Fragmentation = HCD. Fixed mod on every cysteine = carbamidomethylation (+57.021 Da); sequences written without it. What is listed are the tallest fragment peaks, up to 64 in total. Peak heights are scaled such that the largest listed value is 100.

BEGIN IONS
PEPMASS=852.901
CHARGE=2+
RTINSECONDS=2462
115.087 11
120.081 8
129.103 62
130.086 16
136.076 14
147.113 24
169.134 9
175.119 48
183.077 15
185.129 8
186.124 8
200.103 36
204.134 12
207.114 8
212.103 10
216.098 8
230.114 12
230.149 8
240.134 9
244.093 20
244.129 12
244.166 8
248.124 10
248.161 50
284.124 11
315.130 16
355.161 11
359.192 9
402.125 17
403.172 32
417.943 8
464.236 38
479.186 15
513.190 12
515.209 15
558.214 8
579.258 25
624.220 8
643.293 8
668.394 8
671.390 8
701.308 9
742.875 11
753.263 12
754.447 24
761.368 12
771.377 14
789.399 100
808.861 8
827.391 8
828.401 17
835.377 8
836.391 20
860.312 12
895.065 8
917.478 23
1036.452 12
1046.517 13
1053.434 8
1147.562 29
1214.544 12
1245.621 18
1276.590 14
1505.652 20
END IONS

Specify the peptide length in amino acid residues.
Length: 15 residues.

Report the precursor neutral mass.
1703.787 Da, where the mass equals 2 times (m/z − 1.00728).

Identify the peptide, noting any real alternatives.
AQDNETEKPIDSETK - 99%

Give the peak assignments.
y1-H2O 129.103
y1-NH3 130.086
y1 147.113
b2-NH3 183.077
b2 200.103
y2-H2O 230.149
y2 248.161
b3 315.130
y3-H2O 359.192
y4 464.236
b5 558.214
y5 579.258
PIDSET internal 643.293
y7-H2O 771.377
y7 789.399
y14-NH3^2 808.861
y8 917.478
y9 1046.517
y10 1147.562